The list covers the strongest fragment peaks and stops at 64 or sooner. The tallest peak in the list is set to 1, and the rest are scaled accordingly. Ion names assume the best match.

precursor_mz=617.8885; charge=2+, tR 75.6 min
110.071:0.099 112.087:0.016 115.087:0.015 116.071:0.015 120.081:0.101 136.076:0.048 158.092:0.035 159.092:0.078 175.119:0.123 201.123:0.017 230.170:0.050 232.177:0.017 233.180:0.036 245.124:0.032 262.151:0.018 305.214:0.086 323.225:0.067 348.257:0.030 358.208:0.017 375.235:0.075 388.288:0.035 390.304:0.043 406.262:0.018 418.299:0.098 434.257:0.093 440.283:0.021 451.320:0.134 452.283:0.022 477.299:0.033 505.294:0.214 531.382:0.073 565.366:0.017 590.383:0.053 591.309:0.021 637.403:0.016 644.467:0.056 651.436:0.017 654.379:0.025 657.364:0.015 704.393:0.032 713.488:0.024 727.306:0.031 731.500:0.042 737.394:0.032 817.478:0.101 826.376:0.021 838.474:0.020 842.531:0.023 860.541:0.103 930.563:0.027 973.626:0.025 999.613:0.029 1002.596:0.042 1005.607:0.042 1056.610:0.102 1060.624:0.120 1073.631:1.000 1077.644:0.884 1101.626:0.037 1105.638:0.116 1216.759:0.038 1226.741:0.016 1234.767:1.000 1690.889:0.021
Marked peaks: 175.119: y1+, 262.151: y2+, 375.235: y3+, 591.309: y5+, 704.393: y6+, 817.478: y7+, 418.299: b1+, 531.382: b2+, 644.467: b3+, 731.500: b4+, 860.541: b5+, 973.626: b6+, 158.092: y1-NH3+, 245.124: y2-NH3+, 358.208: y3-NH3+, 713.488: b4-H2O+, 842.531: b5-H2O+, 390.304: a1+, 1234.767: parent+, 112.087: R-NH3 immonium, 305.214: intact tag
Sequence: [+304.2071]-ILLSELSR
Posterior probability: 0.80
Not ruled out: [+304.2071]-LLISELSR, probability 0.10; [+304.2071]-LLLSEISR, probability 0.10
Leucine and isoleucine cannot be told apart here.

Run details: This one is from Rattus norvegicus. Recorded for this sample: material: hippocampus; time: aged (70 weeks old at start); tmt mix: ethanol gavage and water gavage rats; fraction: 14. Enzymatic digestion was performed using trypsin. Source instrument: Q Exactive HF.